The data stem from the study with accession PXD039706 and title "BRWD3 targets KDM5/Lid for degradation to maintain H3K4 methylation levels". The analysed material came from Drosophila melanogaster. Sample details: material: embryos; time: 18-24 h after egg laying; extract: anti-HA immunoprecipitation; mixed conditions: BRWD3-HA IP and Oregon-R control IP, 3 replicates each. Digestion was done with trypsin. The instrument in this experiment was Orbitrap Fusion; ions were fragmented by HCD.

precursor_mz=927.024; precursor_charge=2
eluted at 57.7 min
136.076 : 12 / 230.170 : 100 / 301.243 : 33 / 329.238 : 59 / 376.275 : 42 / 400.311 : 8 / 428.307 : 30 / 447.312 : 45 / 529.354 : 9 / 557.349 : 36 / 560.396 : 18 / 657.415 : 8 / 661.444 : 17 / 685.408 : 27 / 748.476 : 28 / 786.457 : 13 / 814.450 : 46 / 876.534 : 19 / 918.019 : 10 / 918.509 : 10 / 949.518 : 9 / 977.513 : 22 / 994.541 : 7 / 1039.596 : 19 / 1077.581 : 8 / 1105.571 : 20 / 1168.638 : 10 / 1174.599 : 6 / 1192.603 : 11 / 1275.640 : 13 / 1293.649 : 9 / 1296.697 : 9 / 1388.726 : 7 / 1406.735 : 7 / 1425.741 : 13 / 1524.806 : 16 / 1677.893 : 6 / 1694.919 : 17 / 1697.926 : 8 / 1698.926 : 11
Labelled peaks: 376.275 (y1), 447.312 (y2), 560.396 (y3), 661.444 (y4), 748.476 (y5), 876.534 (y6), 1039.596 (y7), 1168.638 (y8), 1296.697 (y9), 1425.741 (y10), 1524.806 (y11), 329.238 (b1), 428.307 (b2), 557.349 (b3), 685.408 (b4), 814.450 (b5), 977.513 (b6), 1105.571 (b7), 1192.603 (b8), 1293.649 (b9), 1406.735 (b10), 1174.599 (b8-H2O), 1275.640 (b9-H2O), 1388.726 (b10-H2O), 301.243 (a1), 400.311 (a2), 529.354 (a3), 657.415 (a4), 786.457 (a5), 949.518 (a6), 1077.581 (a7), 918.019 (precursor-H2O^2), 918.509 (precursor-NH3^2), 136.076 (immonium Y), 230.170 (whole tag)
Suggested sequence: [TMT6plex]-VVEQEYQSTIAK[TMT6plex]
Certainty: very high, 99%
PTMs: a TMT 6/10/11-plex tag on the N-terminus and a TMT 6/10/11-plex tag on K12 | Molecular formula: C77[13C]8H139N17[15N]2O26 | Intensity explained: 94% | Bond coverage: 11 of 11 | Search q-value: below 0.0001 | Observed mass: 1852.033 Da | Residues whose order the peaks leave open: none